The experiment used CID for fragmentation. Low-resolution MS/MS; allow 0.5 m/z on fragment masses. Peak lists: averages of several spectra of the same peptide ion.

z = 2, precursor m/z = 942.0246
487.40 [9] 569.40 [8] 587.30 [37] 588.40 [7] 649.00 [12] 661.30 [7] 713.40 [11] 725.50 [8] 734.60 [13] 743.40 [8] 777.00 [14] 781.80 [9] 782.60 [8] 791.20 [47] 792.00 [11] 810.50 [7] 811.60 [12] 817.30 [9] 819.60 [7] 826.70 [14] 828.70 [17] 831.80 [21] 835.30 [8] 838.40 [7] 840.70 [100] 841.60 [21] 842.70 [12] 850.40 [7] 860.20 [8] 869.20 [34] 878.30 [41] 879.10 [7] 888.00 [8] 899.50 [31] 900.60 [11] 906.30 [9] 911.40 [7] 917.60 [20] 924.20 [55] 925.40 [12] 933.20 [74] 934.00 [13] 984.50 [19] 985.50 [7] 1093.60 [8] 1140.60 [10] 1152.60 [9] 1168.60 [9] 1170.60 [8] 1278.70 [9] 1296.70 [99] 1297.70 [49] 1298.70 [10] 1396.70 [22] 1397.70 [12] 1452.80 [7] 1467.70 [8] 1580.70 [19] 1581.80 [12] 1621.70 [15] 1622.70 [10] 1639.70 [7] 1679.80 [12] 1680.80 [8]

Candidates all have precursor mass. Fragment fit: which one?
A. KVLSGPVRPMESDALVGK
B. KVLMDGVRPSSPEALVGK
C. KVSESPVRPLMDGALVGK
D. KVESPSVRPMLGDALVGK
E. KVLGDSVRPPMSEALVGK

Answer: B, KVLMDGVRPSSPEALVGK.

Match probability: 99%
Peak annotations:
ion	m/z
y5+	487.40
b5-H2O+	569.40
b5+	587.30
b5+ 13C	588.40
y13++	649.00
y7+	713.40
b7-H2O+ or b14-H2O++	725.50
b14++	734.60
b7+	743.40
b15++	791.20
y16-H2O++	819.60
y16++	828.70
b16++	840.70
b17++ or y17-H2O++	869.20
y17++	878.30
b8+	899.50
b8+ 13C	900.60
precursor-H2O++	933.20
y10+	984.50
y10+ 13C	985.50
y11+	1140.60
b11-H2O+	1152.60
b11+	1170.60
y13-H2O+	1278.70
y13+	1296.70
y13+ 13C	1297.70
b13+	1396.70
b13+ 13C	1397.70
b14+	1467.70
b15+	1580.70
b15+ 13C	1581.80
b16+	1679.80
b16+ 13C	1680.80